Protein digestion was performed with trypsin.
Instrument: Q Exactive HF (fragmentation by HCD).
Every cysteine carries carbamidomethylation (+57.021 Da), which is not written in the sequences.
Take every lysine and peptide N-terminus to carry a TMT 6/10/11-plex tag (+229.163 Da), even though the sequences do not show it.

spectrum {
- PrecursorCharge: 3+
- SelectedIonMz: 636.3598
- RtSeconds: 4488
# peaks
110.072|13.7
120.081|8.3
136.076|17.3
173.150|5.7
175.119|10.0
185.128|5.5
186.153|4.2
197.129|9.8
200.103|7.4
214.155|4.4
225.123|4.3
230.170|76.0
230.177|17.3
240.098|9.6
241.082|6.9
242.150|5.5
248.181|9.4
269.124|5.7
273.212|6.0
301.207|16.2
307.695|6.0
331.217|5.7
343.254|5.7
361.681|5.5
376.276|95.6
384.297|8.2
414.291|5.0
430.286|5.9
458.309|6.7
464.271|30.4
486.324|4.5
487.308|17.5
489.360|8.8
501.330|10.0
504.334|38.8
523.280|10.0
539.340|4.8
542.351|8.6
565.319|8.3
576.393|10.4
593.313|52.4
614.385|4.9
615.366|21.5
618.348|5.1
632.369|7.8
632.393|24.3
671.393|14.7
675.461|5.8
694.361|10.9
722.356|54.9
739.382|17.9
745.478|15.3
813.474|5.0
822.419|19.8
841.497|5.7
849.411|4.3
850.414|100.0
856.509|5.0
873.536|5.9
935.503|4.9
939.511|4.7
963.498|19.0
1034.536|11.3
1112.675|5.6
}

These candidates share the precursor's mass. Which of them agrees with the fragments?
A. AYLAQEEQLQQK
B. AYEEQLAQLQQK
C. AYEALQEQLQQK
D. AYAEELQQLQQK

Choose B, AYEEQLAQLQQK.

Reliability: very strong, 99%
Annotated peaks: 850.414 b5, 376.276 y1, 230.170 whole tag, 722.356 b4, 593.313 b3, 504.334 y2, 464.271 b2, 632.393 y3, 615.366 y3-NH3, 822.419 a5, 963.498 b6, 487.308 y2-NH3, 136.076 immonium Y, 301.207 b1, 745.478 y4, 1034.536 b7, 694.361 a4, 565.319 a3, 200.103 internal AQ, 273.212 a1, 873.536 y5, 185.128 internal LA, 242.150 internal QL, 856.509 y5-NH3, 935.503 a6, 614.385 y3-H2O, 486.324 y2-H2O, 214.155 internal QL-CO